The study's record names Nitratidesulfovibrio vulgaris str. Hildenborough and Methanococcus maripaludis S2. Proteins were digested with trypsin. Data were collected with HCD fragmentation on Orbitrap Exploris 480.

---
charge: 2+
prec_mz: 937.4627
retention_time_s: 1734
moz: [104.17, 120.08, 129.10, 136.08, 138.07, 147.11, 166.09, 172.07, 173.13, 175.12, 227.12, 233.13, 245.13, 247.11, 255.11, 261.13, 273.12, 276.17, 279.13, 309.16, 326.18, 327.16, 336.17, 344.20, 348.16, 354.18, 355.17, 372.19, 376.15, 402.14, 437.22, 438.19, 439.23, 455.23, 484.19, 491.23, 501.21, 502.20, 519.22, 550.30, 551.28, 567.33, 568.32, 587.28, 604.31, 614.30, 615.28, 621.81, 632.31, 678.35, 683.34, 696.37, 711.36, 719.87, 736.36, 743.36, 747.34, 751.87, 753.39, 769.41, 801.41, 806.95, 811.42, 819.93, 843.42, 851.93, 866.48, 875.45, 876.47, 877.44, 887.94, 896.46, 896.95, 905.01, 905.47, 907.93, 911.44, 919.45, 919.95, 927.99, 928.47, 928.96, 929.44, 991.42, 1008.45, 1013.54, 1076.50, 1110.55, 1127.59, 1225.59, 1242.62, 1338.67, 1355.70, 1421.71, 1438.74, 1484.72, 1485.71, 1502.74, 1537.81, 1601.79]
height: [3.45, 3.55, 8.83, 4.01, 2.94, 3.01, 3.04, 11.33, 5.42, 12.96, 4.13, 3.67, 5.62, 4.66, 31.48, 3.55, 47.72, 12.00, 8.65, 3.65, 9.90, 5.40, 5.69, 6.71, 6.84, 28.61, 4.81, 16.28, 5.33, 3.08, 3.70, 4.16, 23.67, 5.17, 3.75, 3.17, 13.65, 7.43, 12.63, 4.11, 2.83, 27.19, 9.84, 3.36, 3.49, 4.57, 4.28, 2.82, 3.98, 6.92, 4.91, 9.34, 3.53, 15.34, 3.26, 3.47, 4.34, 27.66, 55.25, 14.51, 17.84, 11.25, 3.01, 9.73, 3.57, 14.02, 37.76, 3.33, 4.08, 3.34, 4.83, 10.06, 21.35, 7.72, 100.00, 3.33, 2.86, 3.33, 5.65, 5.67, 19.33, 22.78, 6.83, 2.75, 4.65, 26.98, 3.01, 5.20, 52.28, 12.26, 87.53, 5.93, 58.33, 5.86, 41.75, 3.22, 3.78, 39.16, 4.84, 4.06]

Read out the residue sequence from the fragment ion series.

The 2+ precursor ion, m/z 937.4627, has neutral mass 1872.911 Da.

The y ions, taken from the C-terminus, build up from water plus a proton (19.018):
y1 175.12: +156.10 = R
y2 276.17: +101.05 = T
y3 439.23: +163.06 = Y
y4 567.33: +128.10 = K
y5 696.37: +129.04 = E
y6 753.39: +57.02 = G
y7 866.48: +113.09 = L/I
y8 1013.54: +147.06 = F
y9 1127.59: +114.05 = N
y10 1242.62: +115.03 = D
y11 1355.70: +113.08 = L/I
y12 1502.74: +147.04 = M(+15.99)
Last y ion to MH+: 371.18 = a gap (residues unknown)

The b ions, taken from the N-terminus, build up from a proton (1.007):
b2 172.07: +171.06 = a gap, perhaps G + N
b3 273.12: +101.05 = T
b4 372.19: +99.07 = V
b5 519.22: +147.03 = M(+15.99)
b6 632.31: +113.09 = L/I
b7 747.34: +115.03 = D
b9 1008.45: +261.11 = a gap, perhaps F + N

Combined: [171.06]TVM(+15.99)LDNFLGEKYTR. These steps give only the mass of each gap. Leu and Ile weigh the same, so both are written L.

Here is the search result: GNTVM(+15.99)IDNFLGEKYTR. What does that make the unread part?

Gap 171.06 -> GN (171.064)
The whole peptide comes to 1872.904 Da, against 1872.911 measured.

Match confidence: 99%
Explained peaks: 175.12 = y(1)+ +R; 276.17 = y(2)+ +T; 439.23 = y(3)+ +Y; 567.33 = y(4)+ +K; 696.37 = y(5)+ +E; 753.39 = y(6)+ +G; 866.48 = y(7)+ +L; 1013.54 = y(8)+ +F; 1127.59 = y(9)+ +N; 1242.62 = y(10)+ +D; 621.81 = y(10)++; 1355.70 = y(11)+ +I; 678.35 = y(11)++; 1502.74 = y(12)+ +M(+15.99); 751.87 = y(12)++; 801.41 = y(13)++ +V; 851.93 = y(14)++ +T; 172.07 = b(2)+ +GN; 273.12 = b(3)+ +T; 372.19 = b(4)+ +V; 519.22 = b(5)+ +M(+15.99); 632.31 = b(6)+ +I; 747.34 = b(7)+ +D; 1008.45 = b(9)+ +NF; 550.30 = y(4)-NH3+; 736.36 = y(6)-NH3+; 1110.55 = y(9)-NH3+; 1225.59 = y(10)-NH3+; 1338.67 = y(11)-NH3+; 1438.74 = y(12)-CH4SO+; 1484.72 = y(12)-H2O+; 1485.71 = y(12)-NH3+; 719.87 = y(12)-CH4SO++; 743.36 = y(12)-NH3++; 1537.81 = y(13)-CH4SO+; 769.41 = y(13)-CH4SO++; 819.93 = y(14)-CH4SO++; 843.42 = y(14)-NH3++; 255.11 = b(3)-H2O+; 354.18 = b(4)-H2O+; 455.23 = b(5)-CH4SO+; 501.21 = b(5)-H2O+; 502.20 = b(5)-NH3+; 614.30 = b(6)-H2O+; 615.28 = b(6)-NH3+; 683.34 = b(7)-CH4SO+; 991.42 = b(9)-NH3+; 245.13 = a(3)+; 344.20 = a(4)+; 491.23 = a(5)+; 604.31 = a(6)+; 905.47 = precursor-CH4SO++; 928.96 = precursor-NH3++; 233.13 = int M(+15.99)I-CO; 247.11 = int VM(+15.99); 261.13 = int M(+15.99)I; 348.16 = int TVM(+15.99); 376.15 = int M(+15.99)ID; 120.08 = imm(F); 136.08 = imm(Y)